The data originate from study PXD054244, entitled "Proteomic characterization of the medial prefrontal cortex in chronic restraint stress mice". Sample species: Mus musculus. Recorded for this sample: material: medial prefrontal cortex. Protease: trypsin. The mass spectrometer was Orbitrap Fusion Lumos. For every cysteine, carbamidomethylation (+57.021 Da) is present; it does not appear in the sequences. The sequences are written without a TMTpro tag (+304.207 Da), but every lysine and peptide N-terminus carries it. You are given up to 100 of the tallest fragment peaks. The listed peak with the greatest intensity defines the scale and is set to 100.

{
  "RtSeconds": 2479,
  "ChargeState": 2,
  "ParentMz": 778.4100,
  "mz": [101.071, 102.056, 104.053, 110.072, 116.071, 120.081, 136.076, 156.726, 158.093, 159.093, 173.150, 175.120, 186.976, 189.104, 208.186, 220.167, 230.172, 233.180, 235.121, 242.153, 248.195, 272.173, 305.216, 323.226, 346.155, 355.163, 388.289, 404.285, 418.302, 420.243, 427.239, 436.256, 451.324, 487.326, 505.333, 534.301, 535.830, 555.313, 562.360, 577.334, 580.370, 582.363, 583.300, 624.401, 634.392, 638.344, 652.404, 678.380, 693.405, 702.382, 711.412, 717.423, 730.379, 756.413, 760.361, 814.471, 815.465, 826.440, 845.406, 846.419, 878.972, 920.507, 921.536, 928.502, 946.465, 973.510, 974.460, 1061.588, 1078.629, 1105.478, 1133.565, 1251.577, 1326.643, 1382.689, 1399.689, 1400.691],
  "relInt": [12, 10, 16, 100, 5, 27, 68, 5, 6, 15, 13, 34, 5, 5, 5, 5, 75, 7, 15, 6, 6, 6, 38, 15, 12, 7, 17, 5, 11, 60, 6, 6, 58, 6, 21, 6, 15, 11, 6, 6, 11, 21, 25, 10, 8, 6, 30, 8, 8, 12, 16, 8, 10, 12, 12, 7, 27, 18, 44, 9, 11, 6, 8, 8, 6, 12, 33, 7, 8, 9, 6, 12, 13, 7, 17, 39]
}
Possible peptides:
  DYFDEMK | 90%
PTMs: only the fixed ones; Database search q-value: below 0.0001; Protein: Sorting nexin-7 (Snx7, Q9CY18); Position in protein: 216-222; Protein's organism: Mus musculus; Neutral mass: 1554.805 Da; Order taken from the database: none
Fragment annotation: 102.056: Imm-E | 104.053: Imm-M | 120.081: Imm-F | 136.076: Imm-Y | 305.216: intact tag | 420.243: b1 | 451.324: y1 | 555.313: a2 | 582.363: y2 | 583.300: b2 | 693.405: y3-H2O | 702.382: a3 | 711.412: y3 | 730.379: b3 | 826.440: y4 | 845.406: b4 | 973.510: y5 | 974.460: b5 | 1105.478: b6